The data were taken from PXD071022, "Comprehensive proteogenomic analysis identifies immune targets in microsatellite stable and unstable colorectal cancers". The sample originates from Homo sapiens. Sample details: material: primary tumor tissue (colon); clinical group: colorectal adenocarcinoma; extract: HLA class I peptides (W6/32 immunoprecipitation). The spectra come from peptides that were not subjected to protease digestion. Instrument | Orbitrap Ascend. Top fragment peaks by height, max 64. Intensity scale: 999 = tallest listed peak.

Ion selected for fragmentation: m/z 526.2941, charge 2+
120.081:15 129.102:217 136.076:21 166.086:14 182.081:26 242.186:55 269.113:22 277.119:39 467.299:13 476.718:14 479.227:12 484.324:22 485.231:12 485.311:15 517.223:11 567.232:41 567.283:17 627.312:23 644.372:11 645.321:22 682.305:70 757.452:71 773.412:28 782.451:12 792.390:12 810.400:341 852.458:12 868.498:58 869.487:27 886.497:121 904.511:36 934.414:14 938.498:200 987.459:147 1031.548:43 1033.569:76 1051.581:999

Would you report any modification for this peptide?
Modifications to report: none.

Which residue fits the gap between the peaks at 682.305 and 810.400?
Peak-to-peak difference 128.095; matches lysine (K), residue mass 128.095.

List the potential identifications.
1) IKKDSGKEF, confident, 99%

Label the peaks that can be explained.
y1 166.086 | y5 567.283 | y6 682.305 | y7 810.400 | y8 938.498 | b2 242.186 | b4 485.311 | b7 757.452 | b8 886.497 | y2-18 277.119 | y7-18 792.390 | b4-18 467.299 | b8-18 868.498 | b8-17 869.487 | precursor 1051.581 | Imm-F 120.081